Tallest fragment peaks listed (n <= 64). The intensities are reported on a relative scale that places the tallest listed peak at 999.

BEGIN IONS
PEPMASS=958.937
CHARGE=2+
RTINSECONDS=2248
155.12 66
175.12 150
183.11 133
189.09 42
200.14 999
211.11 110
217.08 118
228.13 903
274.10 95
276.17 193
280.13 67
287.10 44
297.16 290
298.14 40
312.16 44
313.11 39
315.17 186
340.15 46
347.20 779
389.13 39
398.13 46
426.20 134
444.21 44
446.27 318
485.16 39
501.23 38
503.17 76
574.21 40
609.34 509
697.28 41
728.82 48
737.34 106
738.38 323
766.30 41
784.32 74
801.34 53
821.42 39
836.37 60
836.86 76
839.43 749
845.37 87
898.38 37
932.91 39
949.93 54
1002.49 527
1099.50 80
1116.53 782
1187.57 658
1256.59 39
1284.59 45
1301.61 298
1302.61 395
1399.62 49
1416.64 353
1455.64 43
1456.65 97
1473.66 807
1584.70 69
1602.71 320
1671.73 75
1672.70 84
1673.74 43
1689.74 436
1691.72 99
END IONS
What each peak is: [(175.12, "y1"), (189.09, "internal SE-CO"), (200.14, "a2"), (211.11, "b2-NH3"), (217.08, "internal SE"), (228.13, "b2"), (274.10, "internal SEG"), (276.17, "y2"), (287.10, "internal GN(deam)N"), (297.16, "b3-H2O"), (298.14, "b3-NH3"), (315.17, "b3"), (347.20, "y3"), (389.13, "internal SEGN(deam)"), (426.20, "b4-H2O"), (444.21, "b4"), (446.27, "y4"), (501.23, "b5"), (609.34, "y5"), (728.82, "y13-NH3(2+)"), (737.34, "y13(2+)"), (738.38, "y6"), (784.32, "b8-NH3"), (801.34, "b8"), (821.42, "y7-H2O"), (836.37, "y15-H2O(2+)"), (836.86, "y15-NH3(2+)"), (839.43, "y7"), (845.37, "y15(2+)"), (949.93, "precursor-H2O(2+)"), (1002.49, "y8"), (1099.50, "y9-NH3"), (1116.53, "y9"), (1187.57, "y10"), (1284.59, "y11-NH3"), (1301.61, "y11"), (1302.61, "y11+i"), (1399.62, "y12-NH3"), (1416.64, "y12"), (1455.64, "y13-H2O"), (1473.66, "y13"), (1584.70, "y14-H2O"), (1602.71, "y14"), (1671.73, "y15-H2O"), (1672.70, "y15-NH3"), (1689.74, "y15")]
Match: NLSEGN(deam)NANYTEYVATR
Conf.: 90%
Could also be: NLSEGNN(deam)ANYTEYVATR (confidence 10%)
Positional isomers that this scan does not fully resolve.
Modified residues: deamidation on N6
Monoisotopic mass: 1915.8548 Da
Cleavages seen: 15 of 16
Protein match: Cyclin-dependent kinase-like 5 (CDKL5, O76039)
Residues: 159-175
Species: Homo sapiens

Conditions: Sample species: Homo sapiens. The protease here was trypsin. The method of fragmentation was HCD.